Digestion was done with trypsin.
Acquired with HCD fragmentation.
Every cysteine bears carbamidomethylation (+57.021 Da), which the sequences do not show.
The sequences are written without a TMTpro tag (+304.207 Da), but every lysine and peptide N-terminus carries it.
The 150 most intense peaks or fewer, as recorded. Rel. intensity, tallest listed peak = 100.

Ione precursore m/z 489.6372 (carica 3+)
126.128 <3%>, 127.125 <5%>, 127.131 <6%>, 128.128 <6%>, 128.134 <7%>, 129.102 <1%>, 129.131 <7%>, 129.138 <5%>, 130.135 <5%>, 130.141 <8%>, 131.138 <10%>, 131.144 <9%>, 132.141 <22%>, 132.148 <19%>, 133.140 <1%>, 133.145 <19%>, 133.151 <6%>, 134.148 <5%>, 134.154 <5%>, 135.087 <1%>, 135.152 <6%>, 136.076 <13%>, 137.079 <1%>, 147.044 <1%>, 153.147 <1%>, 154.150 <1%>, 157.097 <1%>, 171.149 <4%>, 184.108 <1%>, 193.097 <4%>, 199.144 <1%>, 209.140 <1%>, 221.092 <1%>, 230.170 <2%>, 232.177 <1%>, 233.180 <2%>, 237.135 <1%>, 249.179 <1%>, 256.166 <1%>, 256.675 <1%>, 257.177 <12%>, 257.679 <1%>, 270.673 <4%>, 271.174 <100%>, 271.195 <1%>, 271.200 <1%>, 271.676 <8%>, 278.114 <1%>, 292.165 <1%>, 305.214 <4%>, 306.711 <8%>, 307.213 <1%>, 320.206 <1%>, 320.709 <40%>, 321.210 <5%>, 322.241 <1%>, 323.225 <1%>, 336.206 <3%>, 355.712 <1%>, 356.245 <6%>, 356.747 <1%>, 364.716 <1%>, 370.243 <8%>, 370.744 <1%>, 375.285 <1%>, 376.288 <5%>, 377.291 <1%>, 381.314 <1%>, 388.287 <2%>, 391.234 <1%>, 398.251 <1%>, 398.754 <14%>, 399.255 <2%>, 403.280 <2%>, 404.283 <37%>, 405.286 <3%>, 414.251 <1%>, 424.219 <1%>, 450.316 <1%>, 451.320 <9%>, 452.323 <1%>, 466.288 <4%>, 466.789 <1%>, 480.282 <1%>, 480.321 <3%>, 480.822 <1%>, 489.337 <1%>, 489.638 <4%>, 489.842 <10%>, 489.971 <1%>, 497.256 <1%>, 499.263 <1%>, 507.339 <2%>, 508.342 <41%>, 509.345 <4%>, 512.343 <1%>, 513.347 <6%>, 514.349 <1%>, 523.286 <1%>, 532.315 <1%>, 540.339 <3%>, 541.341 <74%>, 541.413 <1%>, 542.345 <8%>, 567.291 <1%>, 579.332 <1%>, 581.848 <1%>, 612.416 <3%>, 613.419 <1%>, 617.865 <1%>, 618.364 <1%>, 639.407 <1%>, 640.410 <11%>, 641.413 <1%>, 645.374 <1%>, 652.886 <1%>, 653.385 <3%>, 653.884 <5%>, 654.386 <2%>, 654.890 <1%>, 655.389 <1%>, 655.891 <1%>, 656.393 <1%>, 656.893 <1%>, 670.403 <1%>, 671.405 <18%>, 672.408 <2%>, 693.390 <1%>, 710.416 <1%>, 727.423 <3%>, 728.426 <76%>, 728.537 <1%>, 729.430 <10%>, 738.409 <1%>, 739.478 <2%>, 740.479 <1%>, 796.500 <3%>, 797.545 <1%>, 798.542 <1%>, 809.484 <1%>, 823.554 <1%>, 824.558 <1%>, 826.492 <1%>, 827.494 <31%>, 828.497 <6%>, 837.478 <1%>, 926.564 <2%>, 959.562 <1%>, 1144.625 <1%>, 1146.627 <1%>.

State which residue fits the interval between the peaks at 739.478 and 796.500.
Gap of 57.022 observed, consistent with residue mass 57.021 for glycine (G).

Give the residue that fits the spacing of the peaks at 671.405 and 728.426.
The observed gap, 57.021, agrees with the residue mass of glycine (G), 57.021.

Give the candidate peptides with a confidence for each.
VHVVGYGK, 0.99

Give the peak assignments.
| m/z | ion |
|---|---|
| 126.13 | reporter |
| 127.13 | reporter |
| 127.13 | reporter |
| 128.13 | reporter |
| 128.13 | reporter |
| 129.10 | internal-VG-CO |
| 129.13 | reporter |
| 129.14 | reporter |
| 130.14 | reporter |
| 130.14 | reporter |
| 131.14 | reporter |
| 131.14 | reporter |
| 132.14 | reporter |
| 132.15 | reporter |
| 133.14 | reporter |
| 133.15 | reporter |
| 133.15 | reporter |
| 134.15 | reporter |
| 134.15 | reporter |
| 135.15 | reporter |
| 136.08 | imm. Y |
| 137.08 | imm. Y M+1 |
| 157.10 | internal-VG |
| 171.15 | internal-VV-CO |
| 193.10 | internal-GY-CO |
| 199.14 | internal-VV |
| 209.14 | internal-HV-CO |
| 221.09 | internal-GY |
| 237.14 | internal-HV |
| 256.17 | internal-VVG |
| 271.17 | b2++ |
| 271.68 | b2++ M+1 |
| 278.11 | internal-GYG |
| 305.21 | tag ion |
| 320.71 | b3++ |
| 321.21 | b3++ M+1 |
| 336.21 | y3++ |
| 364.72 | y4++ |
| 370.24 | b4++ |
| 370.74 | b4++ M+1 |
| 376.29 | a1 |
| 377.29 | a1 M+1 |
| 398.75 | b5++ |
| 399.26 | b5++ M+1 |
| 404.28 | b1 |
| 405.29 | b1 M+1 |
| 414.25 | y5++ |
| 451.32 | y1 |
| 452.32 | y1 M+1 |
| 480.28 | b6++ |
| 489.64 | parent+++ |
| 489.97 | parent+++ M+1 |
| 508.34 | y2 |
| 509.35 | y2 M+1 |
| 513.35 | a2 |
| 514.35 | a2 M+1 |
| 532.32 | y7++ |
| 541.34 | b2 |
| 542.35 | b2 M+1 |
| 612.42 | a3 |
| 613.42 | a3 M+1 |
| 640.41 | b3 |
| 641.41 | b3 M+1 |
| 671.41 | y3 |
| 672.41 | y3 M+1 |
| 710.42 | y4-H2O |
| 728.43 | y4 |
| 729.43 | y4 M+1 |
| 739.48 | b4 |
| 740.48 | b4 M+1 |
| 796.50 | b5 |
| 827.49 | y5 |
| 828.50 | y5 M+1 |
| 926.56 | y6 |
| 959.56 | b6 |

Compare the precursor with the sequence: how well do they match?
Calculated m/z 489.6374 implies an error of -0.3 ppm.

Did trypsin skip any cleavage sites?
No.